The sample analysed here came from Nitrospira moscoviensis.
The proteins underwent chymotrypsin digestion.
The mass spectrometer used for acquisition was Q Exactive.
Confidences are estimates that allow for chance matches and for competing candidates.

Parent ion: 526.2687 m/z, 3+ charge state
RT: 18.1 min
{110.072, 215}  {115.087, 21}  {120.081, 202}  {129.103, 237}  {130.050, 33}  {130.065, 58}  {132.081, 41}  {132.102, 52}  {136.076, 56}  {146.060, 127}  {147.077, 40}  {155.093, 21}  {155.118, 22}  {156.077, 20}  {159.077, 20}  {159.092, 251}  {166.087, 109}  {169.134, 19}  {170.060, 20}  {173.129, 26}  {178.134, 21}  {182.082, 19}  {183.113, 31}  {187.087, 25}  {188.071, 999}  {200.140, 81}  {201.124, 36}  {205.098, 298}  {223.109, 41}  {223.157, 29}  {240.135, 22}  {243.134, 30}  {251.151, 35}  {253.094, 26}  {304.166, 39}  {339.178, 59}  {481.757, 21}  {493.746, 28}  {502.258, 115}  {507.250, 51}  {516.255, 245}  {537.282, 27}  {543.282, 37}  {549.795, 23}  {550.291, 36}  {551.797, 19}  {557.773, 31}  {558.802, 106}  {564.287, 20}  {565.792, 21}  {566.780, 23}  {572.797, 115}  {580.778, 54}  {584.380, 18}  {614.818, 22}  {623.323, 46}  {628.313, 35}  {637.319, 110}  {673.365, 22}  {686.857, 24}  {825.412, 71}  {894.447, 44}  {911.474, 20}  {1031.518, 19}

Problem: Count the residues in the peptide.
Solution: Number of residues: 13.

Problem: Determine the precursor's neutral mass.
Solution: Evaluating 3 × (m/z − 1.00728) gives 1575.784 Da.

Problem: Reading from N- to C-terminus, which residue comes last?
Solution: Tryptophan, i.e. W.

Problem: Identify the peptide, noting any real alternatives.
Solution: {"(-17.03)-QARPTKNDHIEVW": "confident, 99%"}

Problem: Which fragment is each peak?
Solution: {"y1": 205.10, "y2": 304.17, "b3": 339.18, "b5": 537.28, "b8": 894.45, "b9++": 516.26, "b10++": 572.80, "b11++": 637.32, "b12++": 686.86, "y1-H2O": 187.09, "b9-H2O++": 507.25, "b10-NH3++": 564.29, "b11-H2O++": 628.31, "imm(H)": 110.07, "imm(W)": 159.09}

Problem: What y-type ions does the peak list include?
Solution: y1 and y2.